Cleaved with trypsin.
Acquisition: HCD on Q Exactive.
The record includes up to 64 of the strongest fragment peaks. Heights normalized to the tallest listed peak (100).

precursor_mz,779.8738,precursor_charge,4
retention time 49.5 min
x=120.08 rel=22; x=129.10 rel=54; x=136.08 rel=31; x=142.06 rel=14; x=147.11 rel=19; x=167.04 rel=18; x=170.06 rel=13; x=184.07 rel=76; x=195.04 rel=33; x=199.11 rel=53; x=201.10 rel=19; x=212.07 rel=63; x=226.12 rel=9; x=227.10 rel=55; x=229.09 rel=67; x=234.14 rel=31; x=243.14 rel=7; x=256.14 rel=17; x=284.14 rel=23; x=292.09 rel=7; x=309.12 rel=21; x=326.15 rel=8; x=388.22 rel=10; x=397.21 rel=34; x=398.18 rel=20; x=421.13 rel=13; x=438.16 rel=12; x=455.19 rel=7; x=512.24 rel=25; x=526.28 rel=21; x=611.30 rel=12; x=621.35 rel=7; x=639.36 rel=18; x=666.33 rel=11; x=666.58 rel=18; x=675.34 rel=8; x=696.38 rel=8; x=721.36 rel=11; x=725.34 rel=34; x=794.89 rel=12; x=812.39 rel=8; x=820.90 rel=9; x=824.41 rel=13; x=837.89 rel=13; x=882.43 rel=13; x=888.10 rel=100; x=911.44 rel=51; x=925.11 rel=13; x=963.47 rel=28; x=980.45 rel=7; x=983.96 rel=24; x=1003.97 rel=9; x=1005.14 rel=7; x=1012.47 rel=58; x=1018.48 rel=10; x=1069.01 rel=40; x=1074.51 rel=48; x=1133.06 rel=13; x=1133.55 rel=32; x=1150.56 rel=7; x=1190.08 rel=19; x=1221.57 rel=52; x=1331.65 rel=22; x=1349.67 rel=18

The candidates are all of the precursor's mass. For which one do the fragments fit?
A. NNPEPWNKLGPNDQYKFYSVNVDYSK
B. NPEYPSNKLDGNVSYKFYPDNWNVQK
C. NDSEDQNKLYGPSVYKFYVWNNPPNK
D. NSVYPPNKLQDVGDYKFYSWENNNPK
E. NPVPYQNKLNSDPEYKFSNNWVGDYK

Result: A, NNPEPWNKLGPNDQYKFYSVNVDYSK. b and y ions matched to peaks: 27 for A, 1 for B, 1 for C, 2 for D and 1 for E.

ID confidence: firm, 99%
What each peak is: {"immonium F": 120.08, "y1-H2O": 129.10, "immonium Y": 136.08, "y1": 147.11, "y3^2": 199.11, "a2": 201.10, "b2-NH3": 212.07, "internal-PE": 227.10, "b2": 229.09, "y2": 234.14, "internal-NK": 243.14, "internal-PW-CO": 256.14, "internal-PW": 284.14, "b3-NH3": 309.12, "b3": 326.15, "y3": 397.21, "internal-PWN": 398.18, "b4-NH3": 438.16, "b4": 455.19, "y4": 512.24, "internal-PWNK": 526.28, "y5": 611.30, "internal-PWNKL": 639.36, "y11-H2O^2": 666.33, "y11^2": 675.34, "internal-PWNKLG": 696.38, "y6": 725.34, "y13-NH3^2": 812.39, "y13^2": 820.90, "y7": 824.41, "y22^3": 888.10, "y8": 911.44, "y24^3": 963.47, "b8": 980.45, "y16^2": 983.96, "y17-NH3^2": 1003.97, "y17^2": 1012.47, "y18^2": 1069.01, "y9": 1074.51, "y19^2": 1133.06, "y19^2 13C": 1133.55, "b10": 1150.56, "y20^2": 1190.08, "y10": 1221.57, "y22^2": 1331.65, "y11": 1349.67}